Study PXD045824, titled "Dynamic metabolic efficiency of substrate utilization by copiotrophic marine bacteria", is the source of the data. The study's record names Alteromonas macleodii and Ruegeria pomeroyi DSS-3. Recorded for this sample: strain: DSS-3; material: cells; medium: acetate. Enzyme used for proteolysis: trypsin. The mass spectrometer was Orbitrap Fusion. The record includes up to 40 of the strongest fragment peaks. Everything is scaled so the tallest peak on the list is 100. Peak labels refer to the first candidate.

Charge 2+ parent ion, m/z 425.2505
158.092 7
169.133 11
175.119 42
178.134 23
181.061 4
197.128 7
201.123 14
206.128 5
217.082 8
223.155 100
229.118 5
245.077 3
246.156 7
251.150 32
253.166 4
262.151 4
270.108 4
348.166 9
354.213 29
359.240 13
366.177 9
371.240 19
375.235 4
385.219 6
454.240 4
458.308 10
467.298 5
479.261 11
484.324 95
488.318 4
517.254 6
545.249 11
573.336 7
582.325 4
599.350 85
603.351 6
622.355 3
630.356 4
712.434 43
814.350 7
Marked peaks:
y1 +R: 175.119
y3 +PV: 371.240
y4 +L: 484.324
y5 +D: 599.350
y6 +I: 712.434
b2 +HI: 251.150
b3 +D: 366.177
b4 +L: 479.261
y1-NH3: 158.092
y3-NH3: 354.213
y4-NH3: 467.298
y5-NH3: 582.325
b3-H2O: 348.166
a2: 223.155
int PV-CO: 169.133
int PV: 197.128
int ID-CO: 201.123
int ID: 229.118
Leading candidate: HIDLPVR
Confidence in the match: firm, 99%
Modifications: none
Elemental formula: C38H64N12O10
Monoisotopic mass: 848.4868 Da
Precursor mass error: -0.5 ppm
Share of listed intensity explained: 78%
Protein match: hydroxymethylglutaryl-CoA lyase (mvaB, Q5LPR1)
Residues: 131-137
Organism: Ruegeria pomeroyi
Residues whose order the peaks leave open: P5-V6
Probably mixed in: LRDC[+57.0215]PGDVLAR, 3+, precursor 424.56. Ions: y2 246.156, y3 359.240, b3 385.219, y4 458.308, b4 545.249, y5 573.336, y6 630.356, b7 814.350